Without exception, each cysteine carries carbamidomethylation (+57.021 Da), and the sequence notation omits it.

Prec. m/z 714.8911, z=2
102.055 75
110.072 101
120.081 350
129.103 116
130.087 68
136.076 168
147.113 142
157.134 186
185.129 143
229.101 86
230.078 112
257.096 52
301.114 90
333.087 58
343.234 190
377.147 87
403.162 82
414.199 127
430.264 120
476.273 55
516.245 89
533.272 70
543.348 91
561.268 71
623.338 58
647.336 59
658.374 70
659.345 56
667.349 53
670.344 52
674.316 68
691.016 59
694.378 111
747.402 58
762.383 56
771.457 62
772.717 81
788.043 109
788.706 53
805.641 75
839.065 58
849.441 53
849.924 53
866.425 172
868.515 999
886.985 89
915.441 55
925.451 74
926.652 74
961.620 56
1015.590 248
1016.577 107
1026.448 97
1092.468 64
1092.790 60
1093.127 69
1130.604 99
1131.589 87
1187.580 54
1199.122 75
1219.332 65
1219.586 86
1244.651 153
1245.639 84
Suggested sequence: LANDFPLDLSPVK
Confidence: 99%
Monoisotopic mass: 1427.7660 Da
Mass error: +1.1 ppm
Share of listed intensity explained: 53%
Protein match: Zinc finger protein 462 (ZNF462, Q96JM2)
Neutral mass: 1427.768 Da
Order not fixed by the main ion series: L1-A2, P11-V12
Peak annotations:
F immonium 120.08
y1-H2O 129.10
y1-NH3 130.09
y1 147.11
a2 157.13
b2 185.13
ND internal 230.08
AND internal 301.11
y3 343.23
NDF internal 377.15
b4 414.20
y4 430.26
a5 533.27
y5 543.35
b5 561.27
PLDLSP internal 623.34
y6 658.37
y7 771.46
y8 868.52
y9 1015.59
y10 1130.60
y11 1244.65

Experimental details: The specimen is from Homo sapiens. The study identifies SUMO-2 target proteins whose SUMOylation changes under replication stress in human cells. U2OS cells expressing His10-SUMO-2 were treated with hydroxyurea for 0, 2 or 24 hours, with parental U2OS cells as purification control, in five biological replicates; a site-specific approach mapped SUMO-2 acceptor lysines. Sample conditions: strain: U2OS; treatment: untreated; time: 0 h; extract: His10-SUMO-2 conjugate purification (denaturing). Digestion of the proteins employed trypsin. Fragmentation = HCD.